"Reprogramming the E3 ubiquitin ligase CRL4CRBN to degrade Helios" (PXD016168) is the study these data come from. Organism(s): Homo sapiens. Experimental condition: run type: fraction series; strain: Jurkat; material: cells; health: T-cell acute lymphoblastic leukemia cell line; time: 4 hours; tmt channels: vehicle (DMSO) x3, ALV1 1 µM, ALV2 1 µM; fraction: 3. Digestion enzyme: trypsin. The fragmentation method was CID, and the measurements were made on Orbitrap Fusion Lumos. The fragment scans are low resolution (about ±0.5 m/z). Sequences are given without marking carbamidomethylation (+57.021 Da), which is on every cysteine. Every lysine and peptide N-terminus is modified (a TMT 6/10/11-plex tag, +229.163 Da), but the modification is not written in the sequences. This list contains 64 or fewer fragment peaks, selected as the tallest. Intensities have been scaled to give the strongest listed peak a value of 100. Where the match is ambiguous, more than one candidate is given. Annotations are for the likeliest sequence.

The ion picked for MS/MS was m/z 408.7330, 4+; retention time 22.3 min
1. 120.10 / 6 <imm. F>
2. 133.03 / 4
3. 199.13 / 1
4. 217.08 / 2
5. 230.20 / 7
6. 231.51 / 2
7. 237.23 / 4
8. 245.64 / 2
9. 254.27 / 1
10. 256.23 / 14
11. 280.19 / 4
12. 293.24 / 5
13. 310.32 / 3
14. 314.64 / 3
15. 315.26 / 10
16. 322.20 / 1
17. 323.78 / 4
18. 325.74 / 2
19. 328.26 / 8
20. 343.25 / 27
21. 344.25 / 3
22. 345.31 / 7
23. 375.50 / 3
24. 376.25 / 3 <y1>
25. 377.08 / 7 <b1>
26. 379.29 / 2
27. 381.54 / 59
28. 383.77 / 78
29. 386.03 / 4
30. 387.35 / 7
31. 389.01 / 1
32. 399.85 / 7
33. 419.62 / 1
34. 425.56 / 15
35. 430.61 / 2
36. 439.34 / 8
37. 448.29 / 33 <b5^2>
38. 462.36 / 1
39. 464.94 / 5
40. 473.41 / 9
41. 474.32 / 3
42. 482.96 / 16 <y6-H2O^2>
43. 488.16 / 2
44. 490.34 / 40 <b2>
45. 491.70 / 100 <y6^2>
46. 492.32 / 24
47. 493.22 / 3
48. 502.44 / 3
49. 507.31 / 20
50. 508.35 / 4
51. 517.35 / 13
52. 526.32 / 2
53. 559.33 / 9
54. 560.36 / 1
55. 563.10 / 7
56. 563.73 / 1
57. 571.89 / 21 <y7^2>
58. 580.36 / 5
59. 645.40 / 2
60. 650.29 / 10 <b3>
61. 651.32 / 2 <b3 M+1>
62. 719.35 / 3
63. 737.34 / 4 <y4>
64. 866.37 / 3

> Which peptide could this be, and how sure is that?
FLCNMTFLK (prob. 90%)